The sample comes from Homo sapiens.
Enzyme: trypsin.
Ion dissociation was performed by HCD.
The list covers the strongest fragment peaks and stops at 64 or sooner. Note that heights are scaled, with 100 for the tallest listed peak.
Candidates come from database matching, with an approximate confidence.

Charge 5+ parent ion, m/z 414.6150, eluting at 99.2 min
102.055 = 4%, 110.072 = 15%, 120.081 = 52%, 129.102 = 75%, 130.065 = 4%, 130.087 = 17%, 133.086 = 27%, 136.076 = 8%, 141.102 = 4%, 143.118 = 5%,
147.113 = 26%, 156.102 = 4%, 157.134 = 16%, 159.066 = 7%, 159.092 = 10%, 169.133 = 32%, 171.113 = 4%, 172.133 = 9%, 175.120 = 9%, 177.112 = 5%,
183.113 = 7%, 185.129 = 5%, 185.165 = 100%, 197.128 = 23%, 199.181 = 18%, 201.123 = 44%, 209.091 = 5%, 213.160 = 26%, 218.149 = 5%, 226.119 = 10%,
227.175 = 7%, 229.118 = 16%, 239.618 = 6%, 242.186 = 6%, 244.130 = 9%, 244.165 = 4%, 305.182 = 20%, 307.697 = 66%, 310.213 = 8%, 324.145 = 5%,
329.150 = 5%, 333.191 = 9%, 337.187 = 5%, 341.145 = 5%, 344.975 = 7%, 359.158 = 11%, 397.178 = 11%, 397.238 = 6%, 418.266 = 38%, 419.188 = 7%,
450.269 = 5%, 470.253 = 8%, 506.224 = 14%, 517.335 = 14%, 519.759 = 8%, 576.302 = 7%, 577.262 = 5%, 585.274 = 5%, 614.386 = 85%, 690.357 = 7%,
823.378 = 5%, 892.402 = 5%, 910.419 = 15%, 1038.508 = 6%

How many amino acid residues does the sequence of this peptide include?
Length: 17 residues.

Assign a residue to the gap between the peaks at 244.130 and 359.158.
It works out to 115.028, which fits aspartate (D) (residue mass 115.027).

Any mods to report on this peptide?
None.

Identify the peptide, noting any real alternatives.
DKDFAIDIIKSTHDHWK (99%)

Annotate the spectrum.
129.102: y1-H2O
120.081: F immonium
147.113: y1
130.087: y1-NH3
910.419: y7
110.072: H immonium
506.224: b4
359.158: b3
159.092: W immonium
226.119: b2-H2O
333.191: y2
244.130: b2
470.253: y3
519.759: y8++
690.357: b6
576.302: y9++
1038.508: y8
892.402: y7-H2O
341.145: b3-H2O
823.378: y6
585.274: y4
577.262: b5

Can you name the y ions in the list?
y1, y2, y3, y4, y6, y7, y8 and y9.

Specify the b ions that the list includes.
b2, b3, b4, b5 and b6.